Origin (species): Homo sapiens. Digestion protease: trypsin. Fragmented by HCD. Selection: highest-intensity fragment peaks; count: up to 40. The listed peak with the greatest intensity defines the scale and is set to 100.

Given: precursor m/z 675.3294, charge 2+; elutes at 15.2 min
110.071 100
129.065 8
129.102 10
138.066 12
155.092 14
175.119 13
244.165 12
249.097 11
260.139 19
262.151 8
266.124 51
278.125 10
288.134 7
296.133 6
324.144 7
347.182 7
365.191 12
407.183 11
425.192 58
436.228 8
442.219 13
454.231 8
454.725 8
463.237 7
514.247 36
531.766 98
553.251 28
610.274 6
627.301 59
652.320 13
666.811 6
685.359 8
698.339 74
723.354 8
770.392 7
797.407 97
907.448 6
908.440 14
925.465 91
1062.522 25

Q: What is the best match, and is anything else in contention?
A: TWHQVAPMHSR, probability 99%

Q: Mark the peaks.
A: 110.071 (imm H), 531.766 (y9^2), 797.407 (y7), 925.465 (y8), 698.339 (y6), 627.301 (y5), 425.192 (b3), 266.124 (int. HQ), 553.251 (b4), 1062.522 (y9), 260.139 (a2), 908.440 (y8-NH3), 175.119 (y1), 652.320 (b5), 365.191 (int. HQV), 407.183 (b3-H2O), 454.231 (y8-H2O^2), 454.725 (y8-NH3^2), 262.151 (y2), 436.228 (int. HQVA), 723.354 (b6), 288.134 (b2), 324.144 (int. WH), 463.237 (y8^2), 907.448 (y8-H2O), 666.811 (precursor-NH3^2), 610.274 (y5-NH3)

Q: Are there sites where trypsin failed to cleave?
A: It has none.